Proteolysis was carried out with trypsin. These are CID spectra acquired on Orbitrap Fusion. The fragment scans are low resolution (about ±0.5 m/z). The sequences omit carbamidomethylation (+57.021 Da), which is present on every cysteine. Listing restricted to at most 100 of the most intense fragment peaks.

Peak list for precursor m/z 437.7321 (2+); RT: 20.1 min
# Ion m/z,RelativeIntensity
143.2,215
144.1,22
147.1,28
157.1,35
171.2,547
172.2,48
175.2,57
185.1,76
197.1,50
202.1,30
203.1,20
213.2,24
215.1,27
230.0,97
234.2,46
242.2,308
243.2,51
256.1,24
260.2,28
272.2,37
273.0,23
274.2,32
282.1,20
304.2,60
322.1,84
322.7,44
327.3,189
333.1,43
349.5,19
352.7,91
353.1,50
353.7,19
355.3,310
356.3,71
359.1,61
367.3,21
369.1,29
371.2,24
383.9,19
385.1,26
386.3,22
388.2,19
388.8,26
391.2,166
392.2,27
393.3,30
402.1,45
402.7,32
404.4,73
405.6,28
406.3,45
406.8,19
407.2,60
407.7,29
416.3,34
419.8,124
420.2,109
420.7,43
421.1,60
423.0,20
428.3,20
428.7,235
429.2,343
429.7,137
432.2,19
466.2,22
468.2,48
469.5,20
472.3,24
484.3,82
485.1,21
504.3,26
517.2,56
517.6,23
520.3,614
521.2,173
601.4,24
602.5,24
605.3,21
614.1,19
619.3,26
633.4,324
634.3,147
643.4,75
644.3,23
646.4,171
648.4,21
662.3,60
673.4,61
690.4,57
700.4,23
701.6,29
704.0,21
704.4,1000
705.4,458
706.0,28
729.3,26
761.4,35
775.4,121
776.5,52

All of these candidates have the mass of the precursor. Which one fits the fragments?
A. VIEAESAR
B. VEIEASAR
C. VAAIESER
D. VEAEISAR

Choice C, VAAIESER.

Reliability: 0.99
Peaks accounted for: 143.2: a_2+, 157.1: y_1-H2O+, 171.2: b_2+, 175.2: y_1+, 242.2: b_3+, 304.2: y_2+, 327.3: a_4+, 352.7: y_6++, 355.3: b_4+, 356.3: b_4+ isotope, 391.2: y_3+, 392.2: y_3+ isotope, 429.2: p-H2O++, 484.3: b_5+, 485.1: b_5+ isotope, 520.3: y_4+, 521.2: y_4+ isotope, 633.4: y_5+, 634.3: y_5+ isotope, 700.4: b_7+, 704.4: y_6+, 705.4: y_6+ isotope, 775.4: y_7+, 776.5: y_7+ isotope